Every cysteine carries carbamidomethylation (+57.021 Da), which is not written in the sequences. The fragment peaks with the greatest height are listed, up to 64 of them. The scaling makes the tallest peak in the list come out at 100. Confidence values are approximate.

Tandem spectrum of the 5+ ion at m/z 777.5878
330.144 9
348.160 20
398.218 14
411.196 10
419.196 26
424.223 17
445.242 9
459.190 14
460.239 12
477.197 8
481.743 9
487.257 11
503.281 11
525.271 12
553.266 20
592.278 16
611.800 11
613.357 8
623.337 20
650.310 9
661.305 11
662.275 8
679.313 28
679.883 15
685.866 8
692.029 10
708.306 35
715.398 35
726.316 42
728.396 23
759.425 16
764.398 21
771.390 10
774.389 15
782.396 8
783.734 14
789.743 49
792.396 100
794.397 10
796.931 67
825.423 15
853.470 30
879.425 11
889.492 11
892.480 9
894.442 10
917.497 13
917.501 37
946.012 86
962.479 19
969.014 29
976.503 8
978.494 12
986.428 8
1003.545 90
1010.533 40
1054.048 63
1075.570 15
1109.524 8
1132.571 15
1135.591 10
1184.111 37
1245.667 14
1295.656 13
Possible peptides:
  SLM(+15.99)APYLPQGGAGGGGSPYSEGGALYALGLIHANHGEGIK, very likely
Chemical formula: C172H263N47O54S; Precursor mass error: +0.7 ppm; Explained intensity: 61%; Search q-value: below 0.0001; Precursor neutral mass: 3882.903 Da; Order not shown by the fragments: S1-M3, P5-Y6, P8-S17, G23-A24, G29-L30, A33-H35, G36-K40
Fragment ions: 330.144 b3-H2O; 348.160 b3; 411.196 int(PQGGA); 419.196 b4; 445.242 int(APYL); 477.197 int(PYSE); 481.743 y9^2; 503.281 y5; 623.337 y12^2; 661.305 b6-H2O; 679.313 b6; 679.883 y13^2; 715.398 y14^2; 728.396 b7-CH4SO; 764.398 a7; 774.389 b7-H2O; 789.743 y23^3; 792.396 b7; 796.931 y15^2; 825.423 y8; 853.470 y16^2; 917.501 y18^2; 946.012 y19^2; 962.479 y9; 1010.533 y20^2; 1054.048 y21^2; 1075.570 y10; 1135.591 y22^2; 1184.111 y23^2; 1245.667 y12

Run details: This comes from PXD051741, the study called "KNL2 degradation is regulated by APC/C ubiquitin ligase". The sample analysed here came from Arabidopsis thaliana. Conditions of this sample: extract: IgG bead affinity purification, in-gel tryptic digest. Proteolytic enzyme: trypsin. Instrument: maXis.